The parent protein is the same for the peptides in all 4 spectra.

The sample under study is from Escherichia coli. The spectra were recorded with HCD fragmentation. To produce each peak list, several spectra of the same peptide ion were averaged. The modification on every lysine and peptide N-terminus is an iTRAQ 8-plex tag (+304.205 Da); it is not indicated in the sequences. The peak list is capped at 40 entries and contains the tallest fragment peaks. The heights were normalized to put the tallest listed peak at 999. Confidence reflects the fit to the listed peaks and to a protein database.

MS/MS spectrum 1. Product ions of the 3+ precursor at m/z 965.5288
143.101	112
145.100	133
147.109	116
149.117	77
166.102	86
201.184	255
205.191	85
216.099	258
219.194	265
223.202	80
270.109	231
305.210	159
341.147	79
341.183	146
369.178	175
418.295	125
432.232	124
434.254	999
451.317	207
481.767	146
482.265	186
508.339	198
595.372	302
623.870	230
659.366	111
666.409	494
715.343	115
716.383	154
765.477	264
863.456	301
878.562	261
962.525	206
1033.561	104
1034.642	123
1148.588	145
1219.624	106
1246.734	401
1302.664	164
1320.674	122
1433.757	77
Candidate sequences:
1. EPQGFVADATINTPN(+0.98)GVLVASGK (prob. 0.99)
Assignments:
434.254 b1
666.409 y4
1246.734 y10
595.372 y3
863.456 b5
765.477 y5
878.562 y6
216.099 internal NT
270.109 internal PN(+0.98)G
623.870 y10^2
451.317 y1
962.525 b6
508.339 y2
482.265 internal PN(+0.98)GVL
369.178 internal PN(+0.98)GV
1302.664 b10-H2O
305.210 whole tag
716.383 b4
1148.588 b8
1034.642 y8
1320.674 b10
659.366 b3
1219.624 b9
1033.561 b7
1433.757 b11

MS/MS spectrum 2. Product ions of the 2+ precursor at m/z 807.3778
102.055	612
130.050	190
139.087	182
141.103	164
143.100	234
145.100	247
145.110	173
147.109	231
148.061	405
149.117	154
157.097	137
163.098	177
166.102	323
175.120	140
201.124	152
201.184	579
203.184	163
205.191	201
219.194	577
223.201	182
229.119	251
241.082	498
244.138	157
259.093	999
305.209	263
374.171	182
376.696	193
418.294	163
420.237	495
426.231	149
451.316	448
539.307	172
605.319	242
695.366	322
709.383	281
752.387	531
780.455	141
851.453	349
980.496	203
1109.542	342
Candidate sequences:
1. DANFVEEVEEE (prob. 0.99)
Assignments:
259.093 y2-H2O
102.055 E immonium
752.387 b4
420.237 b1
148.061 y1
851.453 b5
1109.542 b7
305.209 whole tag
605.319 b3
980.496 b6
130.050 y1-H2O

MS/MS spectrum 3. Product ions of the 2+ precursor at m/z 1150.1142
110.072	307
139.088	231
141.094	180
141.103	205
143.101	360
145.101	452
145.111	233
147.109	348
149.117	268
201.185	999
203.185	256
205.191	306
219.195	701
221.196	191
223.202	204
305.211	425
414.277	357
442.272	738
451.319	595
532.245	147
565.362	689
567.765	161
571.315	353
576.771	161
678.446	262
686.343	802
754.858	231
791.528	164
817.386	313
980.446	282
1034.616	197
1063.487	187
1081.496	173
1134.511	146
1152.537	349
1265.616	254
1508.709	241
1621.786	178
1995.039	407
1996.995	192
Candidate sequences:
1. HEDMYTAINELINK (prob. 0.99)
Assignments:
686.343 b3
442.272 b1
565.362 y2
451.319 y1
305.211 whole tag
414.277 a1
571.315 b2
1152.537 b7
817.386 b4
110.072 H immonium
980.446 b5
678.446 y3
1265.616 b8
1508.709 b10
754.858 b10^2
1034.616 y6
1063.487 b6-H2O
1621.786 b11
1081.496 b6
791.528 y4
567.765 b7-H2O^2
576.771 b7^2
1134.511 b7-H2O

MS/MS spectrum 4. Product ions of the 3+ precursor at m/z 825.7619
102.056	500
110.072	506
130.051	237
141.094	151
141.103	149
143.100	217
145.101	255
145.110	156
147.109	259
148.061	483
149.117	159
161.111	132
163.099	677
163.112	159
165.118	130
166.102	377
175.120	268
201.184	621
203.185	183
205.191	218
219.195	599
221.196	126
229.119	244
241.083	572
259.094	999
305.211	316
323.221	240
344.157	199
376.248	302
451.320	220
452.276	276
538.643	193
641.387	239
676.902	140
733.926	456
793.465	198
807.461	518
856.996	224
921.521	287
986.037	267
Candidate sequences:
1. AATSVKDANFVEEVEEE (prob. 0.99)
Assignments:
259.094 y2-H2O
807.461 b10^2
102.056 E immonium
148.061 y1
733.926 b9^2
305.211 whole tag
376.248 b1
921.521 b12^2
986.037 b13^2
641.387 b7^2
130.051 y1-H2O
856.996 b11^2
676.902 b8^2

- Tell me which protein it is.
  Ribosome-associated inhibitor A (raiA, P0AD49).

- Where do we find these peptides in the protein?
  EPQGFVADATINTPNGVLVASGK (44-66), HEDMYTAINELINK (67-80), AATSVKDANFVEEVEEE (97-113), DANFVEEVEEE (103-113).

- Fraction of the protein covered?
  Coverage: 54 of 113 residues, 48%.